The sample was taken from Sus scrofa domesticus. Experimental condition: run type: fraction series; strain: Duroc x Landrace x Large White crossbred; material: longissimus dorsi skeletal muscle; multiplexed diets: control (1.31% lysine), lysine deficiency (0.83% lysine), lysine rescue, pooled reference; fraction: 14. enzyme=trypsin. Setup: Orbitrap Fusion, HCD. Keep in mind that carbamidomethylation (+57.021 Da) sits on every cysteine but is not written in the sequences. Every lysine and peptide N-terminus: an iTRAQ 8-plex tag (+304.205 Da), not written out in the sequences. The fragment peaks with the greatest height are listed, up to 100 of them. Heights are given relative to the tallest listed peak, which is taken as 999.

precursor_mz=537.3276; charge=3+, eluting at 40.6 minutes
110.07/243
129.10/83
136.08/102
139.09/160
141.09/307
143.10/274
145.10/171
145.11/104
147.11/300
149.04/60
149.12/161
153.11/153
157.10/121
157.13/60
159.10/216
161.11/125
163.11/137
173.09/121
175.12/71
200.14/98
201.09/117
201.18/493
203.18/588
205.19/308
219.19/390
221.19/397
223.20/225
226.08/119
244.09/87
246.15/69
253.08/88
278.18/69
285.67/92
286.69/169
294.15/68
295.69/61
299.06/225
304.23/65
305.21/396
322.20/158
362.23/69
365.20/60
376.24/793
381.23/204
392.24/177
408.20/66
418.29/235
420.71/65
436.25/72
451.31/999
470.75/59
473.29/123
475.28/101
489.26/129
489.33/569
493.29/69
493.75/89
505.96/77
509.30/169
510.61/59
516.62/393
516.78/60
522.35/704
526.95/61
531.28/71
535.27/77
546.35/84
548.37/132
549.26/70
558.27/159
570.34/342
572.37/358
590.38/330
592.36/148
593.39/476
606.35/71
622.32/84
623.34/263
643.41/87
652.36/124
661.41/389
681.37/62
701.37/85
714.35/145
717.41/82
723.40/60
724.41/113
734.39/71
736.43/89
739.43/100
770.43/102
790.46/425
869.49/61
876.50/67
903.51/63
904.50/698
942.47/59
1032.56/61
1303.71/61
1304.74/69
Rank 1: AITAENLAAK
Match confidence: 99%
Modified residues: only the fixed ones; Calculated mass: 1608.9660 Da; Explained intensity: 35%; Source protein: Acetyl-CoA acyltransferase 2 (ACAA2, A0A8D0NUH5); Location: 162-171; Species: Sus scrofa
Fragment ions: [(451.31, "y1"), (522.35, "y2"), (593.39, "y3"), (475.28, "y6(2+)"), (376.24, "b1"), (489.33, "b2"), (590.38, "b3"), (661.41, "b4"), (790.46, "b5"), (904.50, "b6"), (572.37, "b3-18"), (643.41, "b4-18"), (876.50, "a6"), (305.21, "cleaved tag")]